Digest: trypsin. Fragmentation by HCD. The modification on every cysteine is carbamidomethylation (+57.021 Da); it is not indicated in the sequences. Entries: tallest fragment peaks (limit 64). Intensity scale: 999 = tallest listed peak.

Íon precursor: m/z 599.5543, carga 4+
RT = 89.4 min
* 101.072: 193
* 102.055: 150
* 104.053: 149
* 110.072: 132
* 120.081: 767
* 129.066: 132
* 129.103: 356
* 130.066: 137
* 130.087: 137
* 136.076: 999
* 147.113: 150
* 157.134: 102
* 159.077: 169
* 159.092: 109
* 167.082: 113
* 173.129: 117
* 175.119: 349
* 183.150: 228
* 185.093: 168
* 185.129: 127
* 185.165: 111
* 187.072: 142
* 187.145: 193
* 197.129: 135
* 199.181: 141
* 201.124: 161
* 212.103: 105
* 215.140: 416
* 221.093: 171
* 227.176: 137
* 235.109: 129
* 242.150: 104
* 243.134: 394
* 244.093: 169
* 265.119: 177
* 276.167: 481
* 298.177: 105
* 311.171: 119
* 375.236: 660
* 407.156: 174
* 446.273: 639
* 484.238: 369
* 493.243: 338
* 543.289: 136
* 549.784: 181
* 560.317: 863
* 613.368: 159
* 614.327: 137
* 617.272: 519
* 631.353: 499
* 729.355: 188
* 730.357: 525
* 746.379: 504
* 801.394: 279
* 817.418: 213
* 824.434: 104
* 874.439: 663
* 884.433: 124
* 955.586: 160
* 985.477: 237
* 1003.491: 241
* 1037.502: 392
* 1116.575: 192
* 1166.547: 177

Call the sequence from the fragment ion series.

Precursor at m/z 599.5543 and 4+, hence neutral mass 2394.188 Da.

The y ladder begins at 19.018 (water plus a proton) and is read from the C-terminus:
y1 175.119: +156.101 = R
y2 276.167: +101.048 = T
y3 375.236: +99.069 = V
y4 446.273: +71.037 = A
y5 560.317: +114.044 = N
y6 631.353: +71.036 = A
y7 746.379: +115.026 = D
y8 817.418: +71.039 = A
y9 874.439: +57.021 = G
y10 1037.502: +163.063 = Y
y11 1166.547: +129.045 = E
Remaining mass between the last y ion and MH+: 1228.65 = residues left unassigned

Beginning at a proton (1.007), read the b ions from the N-terminus:
b ion 617.272: +616.265 = residues left unassigned
b ion 730.357: +113.085 = L/I
b ion 801.394: +71.037 = A
b ion 1003.491: +202.097 = perhaps A + M, or T + T (order unknown)
b ion 1116.575: +113.084 = L/I

Between the cleavages of b 1116.575 and y 1166.547, by the precursor mass: 113.08 = L/I

Reading, N- to C-terminus: [gap 616.265]LA[gap 202.097]LLEYGADANAVTR (unresolved stretches are given as masses). L is written for L/I.

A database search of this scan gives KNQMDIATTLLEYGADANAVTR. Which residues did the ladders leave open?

616.265 Da is KNQMD, whose residues add up to 616.264.
202.097 Da is TT, whose residues add up to 202.095.
Peptide mass: 2394.185 Da (calculated).

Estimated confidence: near certain, 99%
Fragment ions:
immonium Y	136.08
y5	560.32
y9	874.44
y3	375.24
y4	446.27
b6	730.36
b5	617.27
y7	746.38
y6	631.35
y2	276.17
internal TL	215.14
internal LE	243.13
y10	1037.50
b4-H2O	484.24
y1	175.12
b9-H2O++	493.24
b7	801.39
b9	1003.49
b9-H2O	985.48
y8	817.42
immonium Q	101.07
internal TL-CO	187.15
b10	1116.58
y7-NH3	729.36
b10-H2O++	549.78
y11	1166.55
internal YGAD	407.16
internal YG	221.09
internal AD-CO	159.08
internal GAD	244.09
internal VT	201.12
immonium E	102.06
immonium M	104.05
internal AD	187.07
internal LL-CO	199.18
y6-NH3	614.33
internal LL	227.18
y5-NH3	543.29
internal TL-H2O	197.13
internal GA	129.07
internal IA	185.13
b8-H2O	884.43
internal VT-CO	173.13
internal IA-CO	157.13